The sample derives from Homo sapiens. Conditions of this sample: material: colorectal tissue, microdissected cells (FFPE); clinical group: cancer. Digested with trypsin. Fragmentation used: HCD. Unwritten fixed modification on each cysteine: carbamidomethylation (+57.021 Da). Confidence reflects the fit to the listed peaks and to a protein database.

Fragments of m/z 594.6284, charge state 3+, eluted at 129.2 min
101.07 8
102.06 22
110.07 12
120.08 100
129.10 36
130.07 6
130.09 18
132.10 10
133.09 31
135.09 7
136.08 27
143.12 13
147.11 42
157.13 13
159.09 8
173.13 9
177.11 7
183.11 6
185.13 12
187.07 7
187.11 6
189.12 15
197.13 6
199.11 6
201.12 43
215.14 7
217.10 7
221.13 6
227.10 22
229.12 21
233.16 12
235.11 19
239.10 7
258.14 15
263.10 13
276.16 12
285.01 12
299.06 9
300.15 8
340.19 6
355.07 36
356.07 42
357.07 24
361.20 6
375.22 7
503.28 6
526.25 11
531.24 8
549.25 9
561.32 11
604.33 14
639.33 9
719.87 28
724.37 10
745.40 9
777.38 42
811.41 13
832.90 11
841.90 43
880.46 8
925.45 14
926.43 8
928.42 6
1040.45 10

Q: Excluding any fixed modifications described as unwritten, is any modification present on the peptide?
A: Yes. The peptide carries the following: deamidation on N3.

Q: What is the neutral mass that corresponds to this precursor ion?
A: 1780.863 Da, which is the difference m/z − 1.00728 multiplied by 3.

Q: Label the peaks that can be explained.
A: 147.11 = y1 +K, 276.16 = y2 +E, 375.22 = y3 +V, 503.28 = y4 +Q, 604.33 = y5 +T, 719.87 = y11(2+), 777.38 = y12(2+) +N[+0.9840], 841.90 = y13(2+) +E, 229.12 = b2 +VE, 129.10 = y1-18, 130.09 = y1-17, 258.14 = y2-18, 832.90 = y13-18(2+), 201.12 = a2, 101.07 = Imm-Q, 102.06 = Imm-E, 136.08 = Imm-Y, 159.09 = Imm-W

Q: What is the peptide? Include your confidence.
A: VEN[+0.9840]TRWDYLTQVEK
Match probability: 0.99

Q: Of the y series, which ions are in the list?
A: y1, y2, y3, y4, y5, y11, y12 and y13.

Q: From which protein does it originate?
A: Calcyclin-binding protein (CACYBP, Q9HB71), residues 158 to 171.

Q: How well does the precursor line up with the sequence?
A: The calculated value is m/z 594.6283, and the resulting error is +0.1 ppm.